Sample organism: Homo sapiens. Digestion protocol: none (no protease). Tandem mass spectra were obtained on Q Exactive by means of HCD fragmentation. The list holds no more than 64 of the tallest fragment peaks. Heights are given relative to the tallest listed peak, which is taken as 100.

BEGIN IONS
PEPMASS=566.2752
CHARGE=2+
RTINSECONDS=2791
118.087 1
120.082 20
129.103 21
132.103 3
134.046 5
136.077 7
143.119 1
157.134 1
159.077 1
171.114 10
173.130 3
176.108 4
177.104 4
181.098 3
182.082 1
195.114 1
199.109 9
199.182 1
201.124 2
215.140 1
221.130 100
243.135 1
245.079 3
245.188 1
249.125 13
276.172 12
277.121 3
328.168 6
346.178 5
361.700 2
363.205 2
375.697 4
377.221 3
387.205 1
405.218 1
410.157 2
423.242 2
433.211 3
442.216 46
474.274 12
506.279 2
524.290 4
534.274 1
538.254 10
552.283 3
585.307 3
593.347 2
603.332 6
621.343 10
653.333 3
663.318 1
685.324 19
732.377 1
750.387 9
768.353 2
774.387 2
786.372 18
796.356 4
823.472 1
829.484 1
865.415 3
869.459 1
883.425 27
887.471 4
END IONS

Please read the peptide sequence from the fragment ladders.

The neutral mass is 1130.536 Da for the 2+ precursor at m/z 566.2752.

Series: y; read from: C-terminus; start: water plus a proton (19.018):
y1 134.046: +115.028 = D
y3 410.157: +276.111 = possibly E + F
y4 538.254: +128.097 = K
y5 685.324: +147.070 = F
y6 786.372: +101.048 = T
y7 883.425: +97.053 = P
The gap from the last y ion to the whole peptide (MH+) is 248.12, which corresponds to possibly F + T

Beginning at a proton (1.007), read the b ions from the N-terminus:
b2 249.125: +248.118 = possibly F + T
b3 346.178: +97.053 = P
b? 869.459: +523.281 = a gap that this step does not resolve
Mass difference, last b ion to MH+ minus H2O: 244.07 = possibly D + E, or M(+15.99) + P

From b 869.459, y 410.157 and the neutral mass: 147.07 = F
From b 869.459, y 134.046 and the neutral mass: 129.05 = E

Sequence with mass gaps: <248.118>PTFKFED.

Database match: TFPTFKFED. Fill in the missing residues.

248.118 = TF (calculated 248.116)
Peptide mass: 1130.528 Da (calculated).

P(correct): 99%
Interpreted peaks: 134.046 -> y(1) | 410.157 -> y(3) | 538.254 -> y(4) | 685.324 -> y(5) | 786.372 -> y(6) | 883.425 -> y(7) | 442.216 -> y(7)++ | 249.125 -> b(2) | 346.178 -> b(3) | 361.700 -> b(6)++ | 869.459 -> b(7) | 245.079 -> y(2)-H2O | 865.415 -> y(7)-H2O | 433.211 -> y(7)-H2O++ | 328.168 -> b(3)-H2O | 221.130 -> a(2) | 171.114 -> int PT-CO | 181.098 -> int PT-H2O | 199.109 -> int PT | 276.172 -> int FK | 277.121 -> int FE | 377.221 -> int TFK | 387.205 -> int KFE-H2O | 405.218 -> int KFE | 423.242 -> int FKF | 474.274 -> int PTFK | 524.290 -> int TFKF | 552.283 -> int FKFE | 621.343 -> int PTFKF | 750.387 -> int PTFKFE | 120.082 -> immonium F